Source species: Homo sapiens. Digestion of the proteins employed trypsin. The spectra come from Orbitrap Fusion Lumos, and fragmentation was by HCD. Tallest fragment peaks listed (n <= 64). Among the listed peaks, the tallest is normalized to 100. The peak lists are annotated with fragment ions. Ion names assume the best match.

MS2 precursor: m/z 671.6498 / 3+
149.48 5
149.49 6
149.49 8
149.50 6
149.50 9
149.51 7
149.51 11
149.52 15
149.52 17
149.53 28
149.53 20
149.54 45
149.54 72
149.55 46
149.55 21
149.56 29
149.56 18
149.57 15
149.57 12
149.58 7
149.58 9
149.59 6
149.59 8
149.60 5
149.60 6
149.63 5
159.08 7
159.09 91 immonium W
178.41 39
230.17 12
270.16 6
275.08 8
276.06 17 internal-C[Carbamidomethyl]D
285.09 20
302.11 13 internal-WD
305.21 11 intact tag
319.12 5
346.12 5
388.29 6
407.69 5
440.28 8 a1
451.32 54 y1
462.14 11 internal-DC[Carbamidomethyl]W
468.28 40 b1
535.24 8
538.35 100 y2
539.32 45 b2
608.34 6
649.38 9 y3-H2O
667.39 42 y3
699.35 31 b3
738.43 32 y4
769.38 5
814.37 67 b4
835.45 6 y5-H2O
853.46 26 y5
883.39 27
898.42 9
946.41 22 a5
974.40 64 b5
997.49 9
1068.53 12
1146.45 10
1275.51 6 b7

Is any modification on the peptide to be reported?
Yes. Modification(s): a TMTpro tag on the N-terminus, carbamidomethylation on C3, carbamidomethylation on C5 and a TMTpro tag on K11.

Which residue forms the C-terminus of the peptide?
Lysine, symbol K.

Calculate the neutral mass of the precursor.
It is 2011.928 Da, since (m/z − 1.00728) × 3 gives that value.

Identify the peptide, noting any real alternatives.
1) [TMTpro]-YAC[Carbamidomethyl]DC[Carbamidomethyl]WDAESK[TMTpro] (high)

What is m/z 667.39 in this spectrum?
Identity of m/z 667.39: y3 - the last 3 residues (ESK), charge 1+.

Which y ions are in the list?
y1, y2, y3, y4 and y5.